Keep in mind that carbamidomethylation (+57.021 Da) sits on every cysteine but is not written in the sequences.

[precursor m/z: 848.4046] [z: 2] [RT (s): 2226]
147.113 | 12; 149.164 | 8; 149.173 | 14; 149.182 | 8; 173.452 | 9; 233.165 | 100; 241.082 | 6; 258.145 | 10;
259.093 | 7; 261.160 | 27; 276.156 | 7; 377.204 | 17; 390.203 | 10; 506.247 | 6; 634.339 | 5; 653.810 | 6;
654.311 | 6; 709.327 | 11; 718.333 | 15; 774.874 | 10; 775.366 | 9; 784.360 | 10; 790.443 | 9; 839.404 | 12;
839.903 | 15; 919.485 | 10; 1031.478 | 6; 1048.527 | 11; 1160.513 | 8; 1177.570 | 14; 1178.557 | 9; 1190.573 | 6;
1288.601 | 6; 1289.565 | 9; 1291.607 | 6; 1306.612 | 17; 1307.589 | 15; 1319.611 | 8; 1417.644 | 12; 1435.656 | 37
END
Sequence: FIEEEEERKETEK (near certain)
PTMs: none; Elemental formula: C72H114N18O29; Backbone bonds with an ion: 12 of 12; Taxon: Fusobacterium nucleatum
Labelled peaks: y1 (147.113); a2 (233.165); internal EE-H2O (241.082); y2-H2O (258.145); internal EE (259.093); b2 (261.160); y2 (276.156); y3 (377.204); b3 (390.203); y4 (506.247); y5 (634.339); y10(2+) (653.810); y10(2+)+i (654.311); y11-H2O(2+) (709.327); y11(2+) (718.333); y12(2+) (774.874); y6 (790.443); parent-H2O(2+) (839.404); parent-NH3(2+) (839.903); y7 (919.485); y8 (1048.527); y9 (1177.570); b9 (1190.573); y10-H2O (1288.601); y10 (1306.612); b10 (1319.611); y11-H2O (1417.644); y11 (1435.656)

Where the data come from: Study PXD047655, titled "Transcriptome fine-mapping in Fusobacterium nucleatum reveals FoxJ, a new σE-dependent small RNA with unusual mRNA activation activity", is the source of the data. Organism: Fusobacterium nucleatum subsp. nucleatum ATCC 23726. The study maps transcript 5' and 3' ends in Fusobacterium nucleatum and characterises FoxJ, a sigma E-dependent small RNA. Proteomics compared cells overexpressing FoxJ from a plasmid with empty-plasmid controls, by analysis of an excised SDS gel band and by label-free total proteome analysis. Conditions of this sample: strain: ATCC 23726; material: cells; genome: NZ_CP028109.1. Proteolysis: trypsin. Instrument and fragmentation method: Orbitrap Fusion, HCD.